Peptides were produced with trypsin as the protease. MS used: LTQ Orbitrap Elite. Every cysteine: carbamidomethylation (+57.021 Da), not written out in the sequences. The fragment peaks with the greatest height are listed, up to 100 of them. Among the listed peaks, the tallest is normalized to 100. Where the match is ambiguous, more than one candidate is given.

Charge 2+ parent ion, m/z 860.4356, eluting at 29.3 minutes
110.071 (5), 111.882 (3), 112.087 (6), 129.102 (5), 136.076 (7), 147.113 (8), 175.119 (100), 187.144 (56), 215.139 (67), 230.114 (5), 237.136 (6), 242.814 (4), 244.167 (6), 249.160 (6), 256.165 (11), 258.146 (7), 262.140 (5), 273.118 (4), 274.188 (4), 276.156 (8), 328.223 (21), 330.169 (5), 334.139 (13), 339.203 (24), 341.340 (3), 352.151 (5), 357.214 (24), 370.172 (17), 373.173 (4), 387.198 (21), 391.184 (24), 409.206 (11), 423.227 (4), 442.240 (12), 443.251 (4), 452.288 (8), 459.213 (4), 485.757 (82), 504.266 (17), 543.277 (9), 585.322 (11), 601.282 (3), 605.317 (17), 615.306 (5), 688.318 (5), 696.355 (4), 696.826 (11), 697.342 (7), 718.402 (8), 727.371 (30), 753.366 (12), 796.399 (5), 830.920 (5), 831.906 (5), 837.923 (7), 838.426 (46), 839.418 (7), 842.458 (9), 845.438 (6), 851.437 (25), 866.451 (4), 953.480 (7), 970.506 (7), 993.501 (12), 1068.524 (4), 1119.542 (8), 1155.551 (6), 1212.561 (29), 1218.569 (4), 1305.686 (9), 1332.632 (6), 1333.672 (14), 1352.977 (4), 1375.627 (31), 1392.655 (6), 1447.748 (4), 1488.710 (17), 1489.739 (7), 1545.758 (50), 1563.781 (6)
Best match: TIIYGDSSRPSGVPDR (prob. 75%); or TIIYGSDSRPSGVPDR (prob. 20%)
Observed mass: 1718.857 Da
What each peak is under the best match: 175.119: y1, 485.757: y9²⁺, 215.139: b2, 187.144: a2, 1545.758: b15, 1375.627: y13-NH3, 727.371: y7, 1212.561: y12-NH3, 851.437: precursor-H2O²⁺, 328.223: b3, 387.198: y3, 370.172: y3-NH3, 1488.710: y14-NH3, 1333.672: b13, 442.240: y8²⁺, 993.501: b9, 753.366: y14²⁺, 696.826: y13²⁺, 1305.686: a13, 953.480: y9-NH3, 136.076: imm. Y, 970.506: y9, 1155.551: y11-NH3, 1392.655: y13, 112.087: imm. R-NH3, 615.306: y12²⁺, 688.318: y13-NH3²⁺, 866.451: y8-NH3, 273.118: y2-NH3